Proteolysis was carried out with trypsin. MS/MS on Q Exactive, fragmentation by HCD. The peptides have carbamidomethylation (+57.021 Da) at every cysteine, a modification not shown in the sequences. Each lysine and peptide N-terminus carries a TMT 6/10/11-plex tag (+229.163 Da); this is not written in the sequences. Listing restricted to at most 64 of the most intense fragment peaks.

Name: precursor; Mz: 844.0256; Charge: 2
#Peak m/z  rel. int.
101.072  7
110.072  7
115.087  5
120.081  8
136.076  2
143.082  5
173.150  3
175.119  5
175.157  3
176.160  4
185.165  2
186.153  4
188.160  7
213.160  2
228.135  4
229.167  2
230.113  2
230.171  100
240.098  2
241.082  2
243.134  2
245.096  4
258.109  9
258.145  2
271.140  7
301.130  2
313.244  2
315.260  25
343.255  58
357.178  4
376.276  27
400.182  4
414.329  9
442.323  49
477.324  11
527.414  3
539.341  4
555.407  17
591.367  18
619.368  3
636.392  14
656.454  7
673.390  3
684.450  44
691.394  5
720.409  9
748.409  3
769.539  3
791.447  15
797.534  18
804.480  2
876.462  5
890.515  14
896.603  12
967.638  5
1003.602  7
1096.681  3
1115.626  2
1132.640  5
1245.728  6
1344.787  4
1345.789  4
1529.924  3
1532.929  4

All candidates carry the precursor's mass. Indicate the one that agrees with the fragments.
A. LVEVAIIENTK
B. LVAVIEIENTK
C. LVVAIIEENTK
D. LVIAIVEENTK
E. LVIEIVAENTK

Answer: E
How many b and y ions does each candidate match? 10 for A, 10 for B, 10 for C, 12 for D and 18 for E.

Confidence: firm
Peak labels: y1 (376.28), y2 (477.32), y3 (591.37), y4 (720.41), y5 (791.45), y6 (890.52), y7 (1003.60), y8 (1132.64), y9 (1245.73), y10 (1344.79), b1 (343.26), b2 (442.32), b3 (555.41), b4 (684.45), b5 (797.53), b6 (896.60), b7 (967.64), b8 (1096.68), a1 (315.26), a2 (414.33), a3 (527.41), a4 (656.45), a5 (769.54), int. VI-CO (185.17), int. VI (213.16), int. IE (243.13), cleaved tag (230.17), y10 13C (1345.79)